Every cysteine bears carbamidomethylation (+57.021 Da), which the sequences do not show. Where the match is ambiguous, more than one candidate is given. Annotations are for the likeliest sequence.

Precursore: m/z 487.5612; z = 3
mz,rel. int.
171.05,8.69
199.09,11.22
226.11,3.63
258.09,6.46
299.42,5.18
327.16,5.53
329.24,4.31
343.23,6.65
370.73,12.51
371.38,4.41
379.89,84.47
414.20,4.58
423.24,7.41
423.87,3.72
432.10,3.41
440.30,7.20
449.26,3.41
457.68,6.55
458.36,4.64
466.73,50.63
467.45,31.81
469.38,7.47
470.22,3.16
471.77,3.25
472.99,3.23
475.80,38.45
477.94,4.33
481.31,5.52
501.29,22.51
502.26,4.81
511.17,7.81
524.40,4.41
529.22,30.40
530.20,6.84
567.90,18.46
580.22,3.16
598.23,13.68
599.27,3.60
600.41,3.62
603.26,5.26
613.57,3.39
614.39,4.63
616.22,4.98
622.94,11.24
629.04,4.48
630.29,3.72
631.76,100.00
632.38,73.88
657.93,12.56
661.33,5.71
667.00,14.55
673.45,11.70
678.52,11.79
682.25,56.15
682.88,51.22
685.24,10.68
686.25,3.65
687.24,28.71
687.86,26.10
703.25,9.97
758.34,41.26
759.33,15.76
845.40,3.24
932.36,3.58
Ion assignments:
y4	501.29
y5 +C	661.33
y6 +P	758.34
y6 2+	379.89
y7 +S	845.40
y7 2+	423.24
y8 +S	932.36
y8 2+	466.73
y9 2+ +D	524.40
y10 2+ +S	567.90
y11 2+ +A	603.26
y12 2+ +G	631.76
y13 2+ +T	682.25
b2 +PT	199.09
b4 +GA	327.16
b5 +S	414.20
b7 +DS	616.22
b8 +S	703.25
b13 2+	657.93
y2-H2O	258.09
y12-H2O 2+	622.94
y13-H2O 2+	673.45
b6-H2O	511.17
b7-H2O	598.23
b8-H2O	685.24
a2	171.05
b6 or b11 2+	529.22
y4 iso1	502.26
b7-H2O iso1	599.27
b8-H2O iso1	686.25
y6 iso1	759.33
Candidates:
1. PTGASDSSPCPKEK | 99%
Mods: only the fixed ones | Molecular formula: C59H97N17O24S | Theoretical neutral mass: 1459.6613 Da | Precursor mass error: +0.3 ppm | Intensity explained: 59% | Cleavages seen: 11 of 13 | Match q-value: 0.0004 | Observed mass: 1459.662 Da

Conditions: Synthetic tryptic peptide pools, 1 h LC gradient, Orbitrap Fusion Lumos, DDA with HCD, ion trap CID, ETD fragmentation methods. Recorded for this sample: run type: standard; material: synthetic tryptic peptide pool. The experiment used CID for fragmentation. MS2 resolution: low (0.5 m/z tolerance). Source: synthetic peptides.